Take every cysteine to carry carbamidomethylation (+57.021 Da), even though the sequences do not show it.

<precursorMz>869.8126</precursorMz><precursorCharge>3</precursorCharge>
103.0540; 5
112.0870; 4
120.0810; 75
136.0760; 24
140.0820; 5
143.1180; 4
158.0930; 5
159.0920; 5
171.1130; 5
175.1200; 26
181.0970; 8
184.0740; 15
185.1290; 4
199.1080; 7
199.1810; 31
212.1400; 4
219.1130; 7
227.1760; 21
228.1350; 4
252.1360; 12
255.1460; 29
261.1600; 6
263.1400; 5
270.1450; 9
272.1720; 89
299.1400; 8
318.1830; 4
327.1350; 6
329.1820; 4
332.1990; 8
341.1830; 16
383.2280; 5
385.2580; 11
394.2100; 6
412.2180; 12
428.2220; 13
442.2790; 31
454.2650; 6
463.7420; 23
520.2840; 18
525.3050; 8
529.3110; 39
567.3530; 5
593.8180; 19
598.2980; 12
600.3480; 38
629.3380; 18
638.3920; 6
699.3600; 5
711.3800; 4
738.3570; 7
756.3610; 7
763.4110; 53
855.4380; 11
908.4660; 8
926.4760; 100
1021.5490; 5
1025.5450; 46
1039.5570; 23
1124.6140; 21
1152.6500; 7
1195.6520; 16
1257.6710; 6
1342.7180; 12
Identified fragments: 112.09 imm. R-NH3 | 120.08 imm. F | 136.08 imm. Y | 143.12 internal VA-CO | 158.09 y(1)-NH3 | 159.09 imm. W | 171.11 internal VA | 175.12 y(1) | 181.10 internal PT-H2O | 185.13 internal AL | 199.11 internal PT | 199.18 a(2) | 219.11 internal FA | 227.18 b(2) | 228.14 internal GVA | 252.14 internal PTA-H2O | 255.15 y(2)-NH3 | 261.16 internal LF | 263.14 internal VY | 270.15 internal PTA | 272.17 y(2) | 299.14 internal YY-CO | 318.18 internal FAV | 327.14 internal YY | 329.18 internal TGVA | 332.20 internal ALF | 341.18 internal PTAA | 383.23 internal LPTA | 385.26 y(3) | 412.22 internal PTAAA | 442.28 y(4) | 463.74 y(8)²⁺ | 529.31 y(5) | 567.35 b(6) | 598.30 internal PTAAAW | 600.35 y(6) | 638.39 b(7) | 763.41 y(7) | 908.47 y(8)-H2O | 926.48 y(8) | 1025.55 y(9) | 1124.61 y(10) | 1152.65 b(12) | 1195.65 y(11) | 1342.72 y(12)
Candidate peptides:
1) ILPTAAAWTGVALFAVVYYASGIPR [confident, 99%]
Elemental formula: C126H191N29O31
Calculated monoisotopic mass: 2606.4261 Da
Explained intensity: 83%
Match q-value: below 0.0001
From protein: Cytochrome b-c1 complex subunit 10, mitochondrial (NCU16844, V5IP95)

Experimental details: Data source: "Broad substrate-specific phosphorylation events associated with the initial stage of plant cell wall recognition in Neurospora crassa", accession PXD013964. In terms of species, the sample is from Neurospora crassa. Digestion was done with trypsin. Instrument of acquisition: Q Exactive.